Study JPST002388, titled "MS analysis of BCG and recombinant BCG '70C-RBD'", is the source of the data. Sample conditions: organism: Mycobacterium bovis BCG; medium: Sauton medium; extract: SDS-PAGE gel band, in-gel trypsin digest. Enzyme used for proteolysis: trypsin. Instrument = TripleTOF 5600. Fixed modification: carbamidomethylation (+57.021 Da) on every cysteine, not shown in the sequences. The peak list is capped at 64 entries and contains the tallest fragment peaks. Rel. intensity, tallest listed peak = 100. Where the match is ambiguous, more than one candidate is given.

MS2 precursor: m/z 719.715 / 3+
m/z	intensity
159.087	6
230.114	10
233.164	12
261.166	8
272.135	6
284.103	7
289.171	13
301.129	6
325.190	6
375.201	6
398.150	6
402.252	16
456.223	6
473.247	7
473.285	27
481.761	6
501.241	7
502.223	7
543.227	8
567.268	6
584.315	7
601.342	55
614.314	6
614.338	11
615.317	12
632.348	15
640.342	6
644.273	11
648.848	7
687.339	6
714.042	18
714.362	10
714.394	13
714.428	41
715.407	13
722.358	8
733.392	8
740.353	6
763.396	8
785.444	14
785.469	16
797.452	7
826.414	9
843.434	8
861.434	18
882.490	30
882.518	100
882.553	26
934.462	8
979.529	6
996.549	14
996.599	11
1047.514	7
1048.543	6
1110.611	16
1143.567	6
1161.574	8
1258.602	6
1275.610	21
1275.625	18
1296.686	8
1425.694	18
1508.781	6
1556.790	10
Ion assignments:
internal TQ: 230.114
a2: 233.164
y2-NH3: 272.135
internal WN: 301.129
b3: 375.201
y3: 402.252
y4: 473.285
b5-H2O: 501.241
b5-NH3: 502.223
y5-NH3: 584.315
y5: 601.342
b6-H2O: 614.338
b6-NH3: 615.317
b6: 632.348
y11-NH3 2+: 640.342
y11 2+: 648.848
prec-NH3 3+: 714.042
y6: 714.428
b7: 733.392
y13 2+: 763.396
y7: 785.469
b8-H2O: 843.434
b8: 861.434
y8: 882.518
y9-NH3: 979.529
y9: 996.549
b9: 1047.514
y10: 1110.611
b10-H2O: 1143.567
b10: 1161.574
b11-NH3: 1258.602
b11: 1275.610
y11: 1296.686
b13-H2O: 1425.694
y13-NH3: 1508.781
b14: 1556.790
Match: IFNGSITQWNNPAIQALNR [secure]
PTMs: none
Theoretical neutral mass: 2156.1127 Da
Explained intensity: 67%
Backbone bonds with an ion: 12 of 18
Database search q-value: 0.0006